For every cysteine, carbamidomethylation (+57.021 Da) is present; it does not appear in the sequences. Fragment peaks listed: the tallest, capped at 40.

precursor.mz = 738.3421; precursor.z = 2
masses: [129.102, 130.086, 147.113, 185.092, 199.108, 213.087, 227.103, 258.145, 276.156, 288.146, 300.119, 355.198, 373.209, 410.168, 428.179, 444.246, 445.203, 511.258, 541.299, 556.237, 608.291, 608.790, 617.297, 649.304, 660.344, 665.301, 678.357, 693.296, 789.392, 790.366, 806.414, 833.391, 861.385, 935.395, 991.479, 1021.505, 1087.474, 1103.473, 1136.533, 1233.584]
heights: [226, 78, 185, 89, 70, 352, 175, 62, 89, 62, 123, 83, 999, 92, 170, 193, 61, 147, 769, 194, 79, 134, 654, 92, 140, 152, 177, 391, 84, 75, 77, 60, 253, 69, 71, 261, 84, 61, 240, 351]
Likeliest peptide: [Formyl]-DVPDSQQHPAPEK
Match confidence: good, 90%
Modifications: formylation on the N-terminus; Chemical formula: C62H94N18O24; Precursor mass error: +0.5 ppm; Bond coverage: 10 of 12; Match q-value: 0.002; Protein match: Bromodomain-containing protein 4 (BRD4, O60885); Protein positions: 334-346; Protein's organism: Homo sapiens
Labelled peaks:
147.113 y1
276.156 y2
373.209 y3
444.246 y4
541.299 y5
678.357 y6
806.414 y7
1021.505 y9
511.258 y9 2+
1136.533 y10
1233.584 y11
617.297 y11 2+
935.395 b8
1103.473 b10
129.102 y1-H2O
130.086 y1-NH3
258.145 y2-H2O
355.198 y3-H2O
660.344 y6-H2O
789.392 y7-NH3
608.291 y11-H2O 2+
608.790 y11-NH3 2+
185.092 PD-CO internal
199.108 PE-CO internal
213.087 PD internal
227.103 PE internal
300.119 PDS internal
428.179 PDSQ internal
556.237 PDSQQ internal
693.296 PDSQQH internal

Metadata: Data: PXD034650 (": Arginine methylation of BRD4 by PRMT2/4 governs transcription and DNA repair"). The sample was taken from Homo sapiens. Protease for the digest: trypsin. Precursors were fragmented using HCD; instrument: Orbitrap Fusion Lumos.